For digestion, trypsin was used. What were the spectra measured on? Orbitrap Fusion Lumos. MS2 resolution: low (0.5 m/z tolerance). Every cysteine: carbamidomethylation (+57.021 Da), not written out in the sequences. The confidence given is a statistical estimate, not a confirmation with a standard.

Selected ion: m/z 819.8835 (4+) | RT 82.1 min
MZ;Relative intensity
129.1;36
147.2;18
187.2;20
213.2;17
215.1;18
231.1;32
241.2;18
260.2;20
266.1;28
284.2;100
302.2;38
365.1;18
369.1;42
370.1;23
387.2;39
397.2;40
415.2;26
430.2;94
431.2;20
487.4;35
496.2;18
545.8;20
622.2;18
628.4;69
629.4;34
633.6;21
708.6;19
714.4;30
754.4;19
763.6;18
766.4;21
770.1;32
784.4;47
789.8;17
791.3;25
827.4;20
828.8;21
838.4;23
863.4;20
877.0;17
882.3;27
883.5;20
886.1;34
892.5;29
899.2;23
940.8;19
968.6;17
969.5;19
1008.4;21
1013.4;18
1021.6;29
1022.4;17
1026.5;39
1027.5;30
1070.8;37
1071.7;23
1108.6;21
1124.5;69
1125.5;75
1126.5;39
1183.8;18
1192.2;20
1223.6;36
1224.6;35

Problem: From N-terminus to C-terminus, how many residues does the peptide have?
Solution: The peptide is 26 residues long.

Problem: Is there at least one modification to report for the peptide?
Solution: Yes. Modification list: phosphorylation on S5.

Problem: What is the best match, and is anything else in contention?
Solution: EEQVS(+79.97)IKQDPEQEERQHDQFNDVQIK (confidence 0.99)

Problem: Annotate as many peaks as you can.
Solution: 129.1 -> y1-H2O; 147.2 -> y1; 231.1 -> a2; 260.2 -> y2; 369.1 -> b3-H2O; 387.2 -> b3; 487.4 -> y4; 633.6 -> b11-H3PO4^2; 766.4 -> b6; 828.8 -> y13^2; 863.4 -> y7; 892.5 -> b21^3; 968.6 -> b16-H3PO4^2; 1070.8 -> y17^2; 1192.2 -> y19^2

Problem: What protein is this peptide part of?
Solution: Cell division control protein 3 (CDC3, P32457), residues 5 to 30.

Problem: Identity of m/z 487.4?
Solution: The peak at m/z 487.4 is y4: the last 4 residues (VQIK), charge 1+.

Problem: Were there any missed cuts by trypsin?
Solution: Number missed: 2, directly after K7 and R15.